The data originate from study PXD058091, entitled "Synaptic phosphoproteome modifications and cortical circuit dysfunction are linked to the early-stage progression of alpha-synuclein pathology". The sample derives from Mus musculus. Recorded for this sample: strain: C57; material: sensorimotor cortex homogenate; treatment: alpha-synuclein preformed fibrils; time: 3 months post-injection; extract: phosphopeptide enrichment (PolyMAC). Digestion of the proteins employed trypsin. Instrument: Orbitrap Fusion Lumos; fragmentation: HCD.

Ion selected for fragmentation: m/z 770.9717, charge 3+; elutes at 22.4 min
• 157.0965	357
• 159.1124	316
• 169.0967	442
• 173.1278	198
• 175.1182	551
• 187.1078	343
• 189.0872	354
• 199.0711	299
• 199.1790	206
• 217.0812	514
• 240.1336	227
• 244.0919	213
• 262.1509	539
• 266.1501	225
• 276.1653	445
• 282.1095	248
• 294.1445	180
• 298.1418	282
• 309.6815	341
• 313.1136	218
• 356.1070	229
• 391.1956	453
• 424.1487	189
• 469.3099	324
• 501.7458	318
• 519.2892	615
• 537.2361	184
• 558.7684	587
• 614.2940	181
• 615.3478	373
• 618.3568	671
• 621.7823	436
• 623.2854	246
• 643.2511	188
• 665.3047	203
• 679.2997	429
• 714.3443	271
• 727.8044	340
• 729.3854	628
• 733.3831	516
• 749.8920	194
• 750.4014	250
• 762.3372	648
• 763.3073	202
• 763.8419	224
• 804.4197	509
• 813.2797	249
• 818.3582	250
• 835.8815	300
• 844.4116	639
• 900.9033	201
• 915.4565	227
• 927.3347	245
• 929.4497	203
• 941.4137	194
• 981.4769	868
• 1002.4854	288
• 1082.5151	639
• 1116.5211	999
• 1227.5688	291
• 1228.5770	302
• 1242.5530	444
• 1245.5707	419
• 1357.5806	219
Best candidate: VSEEDQS(ph)LENS(ph)EADVKESR
Estimated probability: 0.65
Next best: VS(ph)EEDQSLENS(ph)EADVKESR (0.30)
The peaks do not settle the modification site.
From protein: ATP-binding cassette sub-family A member 2 (Abca2, P41234) | Taxon: Mus musculus
Peak labels under the best match: {"175.1182": "y1", "262.1509": "y2", "391.1956": "y3", "519.2892": "y4", "618.3568": "y5", "309.6815": "y5^2", "733.3831": "y6", "804.4197": "y7", "187.1078": "b2", "915.4565": "y8-18", "1002.4854": "y9-98", "501.7458": "y9-98^2", "1116.5211": "y10-98", "558.7684": "y10-98^2", "1245.5707": "y11-98", "623.2854": "y11-98^2", "169.0967": "b2-18", "298.1418": "b3-18", "159.1124": "a2"}
Further peaks fit a co-eluting peptide: SPDC(cam)THDNPLETR/2 at m/z 771.34, with y2 276.1653, y5 615.3478, y6 729.3854, b7 813.2797, y7 844.4116, y8 981.4769, y9 1082.5151, y10 1242.5530, y11 1357.5806